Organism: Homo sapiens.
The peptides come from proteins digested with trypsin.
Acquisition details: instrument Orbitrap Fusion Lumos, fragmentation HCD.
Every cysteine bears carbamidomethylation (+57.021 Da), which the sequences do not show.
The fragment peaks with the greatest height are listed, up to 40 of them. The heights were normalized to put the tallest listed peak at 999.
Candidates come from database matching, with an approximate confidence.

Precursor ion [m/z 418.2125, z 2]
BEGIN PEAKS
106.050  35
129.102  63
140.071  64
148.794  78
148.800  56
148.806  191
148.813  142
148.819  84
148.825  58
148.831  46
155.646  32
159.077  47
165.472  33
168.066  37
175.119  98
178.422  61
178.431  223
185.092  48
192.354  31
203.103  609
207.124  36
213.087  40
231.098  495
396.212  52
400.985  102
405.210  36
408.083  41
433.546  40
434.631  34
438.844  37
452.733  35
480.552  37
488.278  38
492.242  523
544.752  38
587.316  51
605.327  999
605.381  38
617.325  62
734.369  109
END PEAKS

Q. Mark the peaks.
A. 175.12 -> y1 +R; 405.21 -> y3 +TE; 492.24 -> y4 +S; 605.33 -> y5 +I; 734.37 -> y6 +E; 231.10 -> b2 +TE; 587.32 -> y5-H2O; 213.09 -> b2-H2O; 203.10 -> a2

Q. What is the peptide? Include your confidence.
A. TEISTER
Conf.: 99%
Alternatives: none

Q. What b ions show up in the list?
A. b2.

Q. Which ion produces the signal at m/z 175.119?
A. The identity of the m/z 175.119 peak is y1: the last residue (R), charge 1+.